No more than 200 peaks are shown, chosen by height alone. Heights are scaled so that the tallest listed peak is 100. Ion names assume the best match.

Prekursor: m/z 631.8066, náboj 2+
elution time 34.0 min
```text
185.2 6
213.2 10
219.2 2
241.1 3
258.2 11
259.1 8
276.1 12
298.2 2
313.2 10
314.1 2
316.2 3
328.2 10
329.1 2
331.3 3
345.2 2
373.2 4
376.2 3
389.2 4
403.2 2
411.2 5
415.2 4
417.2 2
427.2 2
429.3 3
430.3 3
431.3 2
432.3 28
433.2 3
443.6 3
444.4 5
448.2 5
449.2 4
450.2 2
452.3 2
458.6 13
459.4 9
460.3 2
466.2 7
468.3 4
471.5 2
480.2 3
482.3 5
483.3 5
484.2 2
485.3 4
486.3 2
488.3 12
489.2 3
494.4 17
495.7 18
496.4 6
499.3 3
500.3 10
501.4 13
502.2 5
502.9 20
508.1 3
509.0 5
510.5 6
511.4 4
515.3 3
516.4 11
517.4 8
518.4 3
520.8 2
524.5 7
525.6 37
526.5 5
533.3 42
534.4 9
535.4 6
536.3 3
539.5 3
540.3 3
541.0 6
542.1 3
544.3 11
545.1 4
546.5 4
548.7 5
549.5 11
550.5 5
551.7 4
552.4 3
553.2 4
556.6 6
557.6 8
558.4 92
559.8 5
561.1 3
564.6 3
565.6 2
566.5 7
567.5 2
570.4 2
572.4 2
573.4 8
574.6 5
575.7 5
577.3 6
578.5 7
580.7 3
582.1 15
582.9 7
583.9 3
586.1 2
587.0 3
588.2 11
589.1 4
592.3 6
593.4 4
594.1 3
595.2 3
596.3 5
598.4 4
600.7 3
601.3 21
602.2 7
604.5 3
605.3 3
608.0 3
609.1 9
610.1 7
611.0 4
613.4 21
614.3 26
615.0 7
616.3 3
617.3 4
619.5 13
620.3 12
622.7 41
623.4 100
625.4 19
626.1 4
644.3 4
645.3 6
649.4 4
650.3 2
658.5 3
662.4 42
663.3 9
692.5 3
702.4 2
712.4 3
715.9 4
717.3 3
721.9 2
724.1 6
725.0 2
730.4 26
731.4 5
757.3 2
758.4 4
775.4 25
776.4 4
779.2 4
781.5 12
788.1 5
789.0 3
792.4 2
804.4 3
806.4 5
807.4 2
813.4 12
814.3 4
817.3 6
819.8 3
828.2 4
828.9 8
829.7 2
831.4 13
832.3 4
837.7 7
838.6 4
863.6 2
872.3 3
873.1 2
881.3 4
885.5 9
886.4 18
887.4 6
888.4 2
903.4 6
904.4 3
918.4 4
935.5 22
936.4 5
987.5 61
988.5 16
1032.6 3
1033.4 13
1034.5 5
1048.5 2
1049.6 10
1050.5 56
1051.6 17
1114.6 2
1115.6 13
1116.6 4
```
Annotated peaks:
| m/z | ion |
|---|---|
| 276.1 | y2 +QE |
| 432.3 | y3 +R |
| 533.3 | y4 +T |
| 662.4 | y5 +E |
| 775.4 | y6 +L |
| 935.5 | y7 +C[Carbamidomethyl] |
| 1050.5 | y8 +D |
| 525.6 | y8^2+ |
| 213.2 | b2 +VL |
| 328.2 | b3 +D |
| 488.3 | b4 +C[Carbamidomethyl] |
| 601.3 | b5 +L |
| 730.4 | b6 +E |
| 831.4 | b7 +T |
| 987.5 | b8 +R |
| 494.4 | b8^2+ |
| 1115.6 | b9 +Q |
| 558.4 | b9^2+ |
| 258.2 | y2-18 |
| 644.3 | y5-18 |
| 1033.4 | y8-17 |
| 712.4 | b6-18 |
| 813.4 | b7-18 |
| 185.2 | a2 |
| 622.7 | precursor-18^2+ |
| 433.2 | y3 iso1 |
| 489.2 | b4 iso1 |
| 534.4 | y4 iso1 |
| 602.2 | b5 iso1 |
| 663.3 | y5 iso1 |
| 731.4 | b6 iso1 |
| 776.4 | y6 iso1 |
| 814.3 | b7-18 iso1 |
| 832.3 | b7 iso1 |
| 936.4 | y7 iso1 |
| 988.5 | b8 iso1 |
| 1034.5 | y8-17 iso1 |
| 1051.6 | y8 iso1 |
| 1116.6 | b9 iso1 |
Candidates: {"VLDC[Carbamidomethyl]LETRQE": 0.99}
PTMs: carbamidomethylation on C4 | Chemical formula: C51H87N15O20S | Calculated monoisotopic mass: 1261.5973 Da | Error: +1.1 ppm | Intensity explained: 44% | Protein match: Formimidoyltransferase-cyclodeaminase (FTCD, O95954) | Location: 532-541 | Order taken from the database: V1-L2

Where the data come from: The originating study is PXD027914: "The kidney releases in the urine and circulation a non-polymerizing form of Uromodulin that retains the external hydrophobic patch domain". The analysed material came from Homo sapiens. Conditions of this sample: method: Orbitrap Fusion Lumos, chymotrypsin digest, CID. Digestion: chymotrypsin. The experiment used CID for fragmentation. Fragments were measured at unit resolution, so match them within 0.5 m/z.